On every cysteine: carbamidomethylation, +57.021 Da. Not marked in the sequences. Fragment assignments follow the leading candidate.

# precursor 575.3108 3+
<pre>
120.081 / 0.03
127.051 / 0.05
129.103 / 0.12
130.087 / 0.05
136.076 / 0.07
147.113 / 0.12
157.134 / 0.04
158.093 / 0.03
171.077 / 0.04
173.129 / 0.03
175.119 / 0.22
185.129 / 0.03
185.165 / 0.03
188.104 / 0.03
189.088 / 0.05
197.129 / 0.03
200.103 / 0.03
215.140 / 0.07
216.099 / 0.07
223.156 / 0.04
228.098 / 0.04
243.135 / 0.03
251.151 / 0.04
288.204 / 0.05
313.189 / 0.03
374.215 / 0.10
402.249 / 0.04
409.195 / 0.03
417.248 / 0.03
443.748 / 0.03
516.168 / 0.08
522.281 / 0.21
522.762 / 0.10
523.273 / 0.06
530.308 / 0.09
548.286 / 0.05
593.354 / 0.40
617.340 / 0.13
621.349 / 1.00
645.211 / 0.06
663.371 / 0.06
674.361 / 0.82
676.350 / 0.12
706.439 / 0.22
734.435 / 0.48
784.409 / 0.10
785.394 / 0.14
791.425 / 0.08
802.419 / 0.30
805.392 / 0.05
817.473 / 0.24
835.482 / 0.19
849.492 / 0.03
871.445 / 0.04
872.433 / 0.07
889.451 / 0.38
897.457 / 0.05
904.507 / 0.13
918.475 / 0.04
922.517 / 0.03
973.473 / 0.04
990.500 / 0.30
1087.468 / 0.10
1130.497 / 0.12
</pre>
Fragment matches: 175.12 y1; 288.20 y2; 530.31 y4; 617.34 y5; 674.36 y6; 802.42 y7; 889.45 y8; 990.50 y9; 409.20 b3; 522.28 b4; 621.35 b5; 734.44 b6; 835.48 b7; 922.52 b8; 158.09 y1-17; 784.41 y7-18; 785.39 y7-17; 871.45 y8-18; 872.43 y8-17; 973.47 y9-17; 817.47 b7-18; 904.51 b8-18; 593.35 a5; 706.44 a6; 171.08 int. TS-18; 188.10 int. SQ-28; 189.09 int. TS; 197.13 int. IT-18; 215.14 int. IT; 216.10 int. SQ
First choice: HRDLVITSQGSNQLR (firm)
Chemical formula: C71H122N26O24 | Precursor mass error: -1.1 ppm | Intensity explained: 75% | Bonds covered: 11 of 14 | From protein: Protein translocase subunit SecD (secD, A0A7H8UL54)

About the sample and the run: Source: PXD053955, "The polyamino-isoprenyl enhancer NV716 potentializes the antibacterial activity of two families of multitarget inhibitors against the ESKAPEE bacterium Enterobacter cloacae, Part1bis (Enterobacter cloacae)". Origin (species): Enterobacter cloacae. Sample details: strain: ATCC 23355; material: cell lysate; extract: streptavidin enrichment of click-labelled proteins. The protease used was trypsin. The peptides were measured on Q Exactive Plus. Note that fragments of known charge are reported as if singly charged.